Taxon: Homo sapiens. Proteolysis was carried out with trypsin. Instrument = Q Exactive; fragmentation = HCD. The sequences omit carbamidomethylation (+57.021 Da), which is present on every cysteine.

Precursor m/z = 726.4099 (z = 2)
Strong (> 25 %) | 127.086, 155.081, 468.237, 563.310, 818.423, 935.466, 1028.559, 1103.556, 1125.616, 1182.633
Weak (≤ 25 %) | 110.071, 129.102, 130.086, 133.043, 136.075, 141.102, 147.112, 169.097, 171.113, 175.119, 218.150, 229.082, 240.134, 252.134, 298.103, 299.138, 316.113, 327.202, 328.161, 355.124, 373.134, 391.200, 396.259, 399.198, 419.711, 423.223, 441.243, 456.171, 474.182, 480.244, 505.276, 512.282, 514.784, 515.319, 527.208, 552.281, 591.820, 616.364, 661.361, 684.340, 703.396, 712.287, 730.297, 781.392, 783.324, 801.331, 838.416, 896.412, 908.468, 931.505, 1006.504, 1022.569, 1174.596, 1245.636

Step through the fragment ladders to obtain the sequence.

A neutral mass of 1450.805 Da follows from the precursor at m/z 726.4099 with charge 2+.

We read the y series from the C-terminus, starting from water plus a proton (19.018):
y1 147.112: +128.094 = K
y2 218.150: +71.038 = A
y ion 515.319: +297.169 = a stretch of undetermined residues
y ion 616.364: +101.045 = T
y ion 703.396: +87.032 = S
y ion 818.423: +115.027 = D
y ion 931.505: +113.082 = L/I
y ion 1028.559: +97.054 = P
y ion 1125.616: +97.057 = P
y ion 1182.633: +57.017 = G
What is left from the last y ion to MH+: 269.18 = possibly L/I + R (order not shown)

Reading the b ions from the N-terminus, with a proton (1.007) as the start:
b2 171.113: +170.106 = possibly A + V, or G + L/I (order not shown)
b ion 327.202: +156.089 = possibly R, or G + V (order not shown)

Joining the ladders at b 171.113 and y 1182.633: 99.07 = V

These steps get as far as [gap 170.106]VGPPLDST[gap 297.169]AK, leaving the gaps open. Each L may be isoleucine.

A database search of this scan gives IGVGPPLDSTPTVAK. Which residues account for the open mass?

IG weighs 170.106, for the gap of 170.106.
PTV weighs 297.169, for the gap of 297.169.
Calculated mass 1450.803 Da; observed 1450.805 Da.

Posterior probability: 99%
Peaks accounted for: 563.310 -> y(11)++; 1028.559 -> y(10); 1125.616 -> y(11); 1182.633 -> y(12); 818.423 -> y(8); 515.319 -> y(5); 129.102 -> y(1)-H2O; 703.396 -> y(7); 931.505 -> y(9); 147.112 -> y(1); 218.150 -> y(2); 171.113 -> b(2); 514.784 -> y(10)++; 591.820 -> y(12)++; 130.086 -> y(1)-NH3; 423.223 -> internal PPLD; 252.134 -> internal GPP; 327.202 -> b(4); 616.364 -> y(6)